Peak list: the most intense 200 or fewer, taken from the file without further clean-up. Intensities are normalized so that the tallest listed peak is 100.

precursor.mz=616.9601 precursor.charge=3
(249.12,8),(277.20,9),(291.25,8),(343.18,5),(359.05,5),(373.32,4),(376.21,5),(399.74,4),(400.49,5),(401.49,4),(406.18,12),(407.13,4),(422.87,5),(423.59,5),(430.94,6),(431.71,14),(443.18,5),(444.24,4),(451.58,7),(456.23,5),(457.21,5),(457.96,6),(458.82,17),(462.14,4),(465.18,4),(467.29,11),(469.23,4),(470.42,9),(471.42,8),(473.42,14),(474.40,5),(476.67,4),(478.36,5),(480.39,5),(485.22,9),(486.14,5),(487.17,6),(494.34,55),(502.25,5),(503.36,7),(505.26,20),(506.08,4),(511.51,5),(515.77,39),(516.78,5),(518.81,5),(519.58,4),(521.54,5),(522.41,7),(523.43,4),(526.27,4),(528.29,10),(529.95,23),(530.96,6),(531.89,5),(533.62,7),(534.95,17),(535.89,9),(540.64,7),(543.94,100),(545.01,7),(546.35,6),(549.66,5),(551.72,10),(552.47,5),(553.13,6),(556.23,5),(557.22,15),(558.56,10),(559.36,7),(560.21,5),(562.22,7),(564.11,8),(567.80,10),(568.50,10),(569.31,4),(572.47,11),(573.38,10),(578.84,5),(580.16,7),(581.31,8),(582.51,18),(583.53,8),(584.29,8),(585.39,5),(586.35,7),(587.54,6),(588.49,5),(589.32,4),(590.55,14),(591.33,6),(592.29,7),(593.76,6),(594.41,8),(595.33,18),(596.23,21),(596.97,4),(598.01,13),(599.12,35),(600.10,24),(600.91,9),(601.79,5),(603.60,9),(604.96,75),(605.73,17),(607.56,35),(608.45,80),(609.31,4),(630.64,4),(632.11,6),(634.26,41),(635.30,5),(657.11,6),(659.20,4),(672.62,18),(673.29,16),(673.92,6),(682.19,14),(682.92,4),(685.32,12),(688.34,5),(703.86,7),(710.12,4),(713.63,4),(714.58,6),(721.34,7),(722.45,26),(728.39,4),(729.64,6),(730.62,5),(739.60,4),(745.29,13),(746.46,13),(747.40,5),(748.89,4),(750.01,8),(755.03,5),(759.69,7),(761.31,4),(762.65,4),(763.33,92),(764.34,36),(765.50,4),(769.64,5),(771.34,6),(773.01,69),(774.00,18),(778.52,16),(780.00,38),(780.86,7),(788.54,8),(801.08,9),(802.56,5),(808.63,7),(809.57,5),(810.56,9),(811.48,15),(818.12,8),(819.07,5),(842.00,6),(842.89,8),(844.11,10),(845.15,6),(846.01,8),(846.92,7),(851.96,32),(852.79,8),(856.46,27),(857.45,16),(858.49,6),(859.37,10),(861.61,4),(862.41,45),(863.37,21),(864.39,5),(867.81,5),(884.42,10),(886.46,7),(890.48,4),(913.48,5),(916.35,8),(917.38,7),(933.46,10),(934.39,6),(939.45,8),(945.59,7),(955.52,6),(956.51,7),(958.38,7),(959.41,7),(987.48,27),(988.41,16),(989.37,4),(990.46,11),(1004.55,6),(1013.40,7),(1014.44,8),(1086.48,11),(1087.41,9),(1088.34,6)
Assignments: 291.25 -> y3, 406.18 -> y4, 407.13 -> y4 isotope, 431.71 -> y8++, 443.18 -> b4, 467.29 -> y9++, 494.34 -> b9++, 505.26 -> y5, 506.08 -> y5 isotope, 534.95 -> b10-H2O++, 543.94 -> b10++, 608.45 -> b11++, 634.26 -> y6, 635.30 -> y6 isotope, 673.29 -> b12++, 685.32 -> b6, 722.45 -> b13++, 745.29 -> y7-H2O, 763.33 -> y7, 764.34 -> y7 isotope, 780.00 -> b14++, 851.96 -> b16++, 862.41 -> y8, 863.37 -> y8 isotope, 916.35 -> b8, 933.46 -> y9, 934.39 -> y9 isotope, 987.48 -> b9, 988.41 -> b9 isotope, 1004.55 -> y10, 1086.48 -> b10, 1087.41 -> b10 isotope
Match: KAQDEIC(+57.02)AAVEEVDGSK [99%]
Modifications: carbamidomethylation on C7; Formula: C75H125N21O31S; Calculated monoisotopic mass: 1847.8571 Da; Precursor mass error: +0.7 ppm; Bond coverage: 11 of 16; Precursor neutral mass: 1847.858 Da

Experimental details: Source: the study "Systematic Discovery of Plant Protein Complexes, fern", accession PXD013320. Material from Ceratopteris richardii was analysed. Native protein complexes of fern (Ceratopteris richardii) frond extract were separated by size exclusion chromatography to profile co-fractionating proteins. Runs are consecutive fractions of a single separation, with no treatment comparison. Sample details: run type: fraction series; material: frond extract; extract: native extract, size exclusion chromatography. Proteolysis was carried out with trypsin. Data acquired on Orbitrap Fusion. Fragment tolerance: 0.5 m/z.